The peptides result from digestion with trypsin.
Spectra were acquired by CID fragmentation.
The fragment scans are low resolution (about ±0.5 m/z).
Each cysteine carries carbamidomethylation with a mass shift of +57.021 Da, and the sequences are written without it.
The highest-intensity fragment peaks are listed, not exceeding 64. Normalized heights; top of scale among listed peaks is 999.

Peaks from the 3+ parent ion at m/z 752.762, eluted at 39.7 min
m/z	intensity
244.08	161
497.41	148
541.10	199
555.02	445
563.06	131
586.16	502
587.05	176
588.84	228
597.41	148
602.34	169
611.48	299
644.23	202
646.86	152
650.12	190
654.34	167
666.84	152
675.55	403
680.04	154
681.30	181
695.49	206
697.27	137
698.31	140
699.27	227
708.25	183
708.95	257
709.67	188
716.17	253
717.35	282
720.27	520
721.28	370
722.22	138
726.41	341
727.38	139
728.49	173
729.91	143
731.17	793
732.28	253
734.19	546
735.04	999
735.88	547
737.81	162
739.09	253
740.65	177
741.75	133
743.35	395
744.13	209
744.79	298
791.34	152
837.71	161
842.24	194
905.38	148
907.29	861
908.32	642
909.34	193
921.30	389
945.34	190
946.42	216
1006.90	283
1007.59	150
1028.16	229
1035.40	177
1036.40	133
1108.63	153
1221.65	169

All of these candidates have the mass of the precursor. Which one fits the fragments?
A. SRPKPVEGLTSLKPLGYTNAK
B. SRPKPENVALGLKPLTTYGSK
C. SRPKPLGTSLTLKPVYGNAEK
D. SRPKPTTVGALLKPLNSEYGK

Result: D, SRPKPTTVGALLKPLNSEYGK. How many b and y ions match? 5 for A, 7 for B, 6 for C and 15 for D.

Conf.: very high
Fragment matches: 244.08: b2, 555.02: b11++, 611.48: b12++, 675.55: b13++, 695.49: y13++, 697.27: y6, 744.79: y14++, 837.71: b16++, 907.29: y8, 908.32: y8 13C, 1035.40: y9, 1036.40: y9 13C, 1108.63: b11, 1221.65: b12